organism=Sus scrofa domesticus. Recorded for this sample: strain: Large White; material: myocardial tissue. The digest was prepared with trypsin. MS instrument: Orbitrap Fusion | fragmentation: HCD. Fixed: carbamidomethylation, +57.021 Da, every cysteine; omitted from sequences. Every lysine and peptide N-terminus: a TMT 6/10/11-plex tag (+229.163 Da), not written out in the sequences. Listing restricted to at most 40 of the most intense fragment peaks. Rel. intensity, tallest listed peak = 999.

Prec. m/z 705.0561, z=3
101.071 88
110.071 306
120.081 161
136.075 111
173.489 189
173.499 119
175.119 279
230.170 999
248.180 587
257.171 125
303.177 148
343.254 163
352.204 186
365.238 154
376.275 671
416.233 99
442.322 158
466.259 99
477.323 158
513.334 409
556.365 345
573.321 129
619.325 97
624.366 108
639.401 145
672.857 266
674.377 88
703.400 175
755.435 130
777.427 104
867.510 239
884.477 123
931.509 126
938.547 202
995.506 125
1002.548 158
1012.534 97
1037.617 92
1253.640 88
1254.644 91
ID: LVNM(+15.99)LDAVQENQHK
Estimated confidence: 99%
Could also be: none
Modified residues: oxidation on M4
Error: +2.9 ppm
Matched intensity: 61%
Bonds covered: 11 of 13
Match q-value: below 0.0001
Precursor neutral mass: 2112.146 Da
Interpreted peaks: 101.07 -> imm. Q | 110.07 -> imm. H | 230.17 -> intact tag | 257.17 -> y2(2+) | 343.25 -> b1 | 376.28 -> y1 | 442.32 -> b2 | 513.33 -> y2 | 556.37 -> b3 | 624.37 -> y3-NH3 | 639.40 -> b4-CH4SO | 703.40 -> b4 | 755.44 -> y4 | 867.51 -> b6-CH4SO | 884.48 -> y5 | 931.51 -> b6 | 938.55 -> b7-CH4SO | 995.51 -> y6-NH3 | 1002.55 -> b7 | 1012.53 -> y6 | 1037.62 -> b8-CH4SO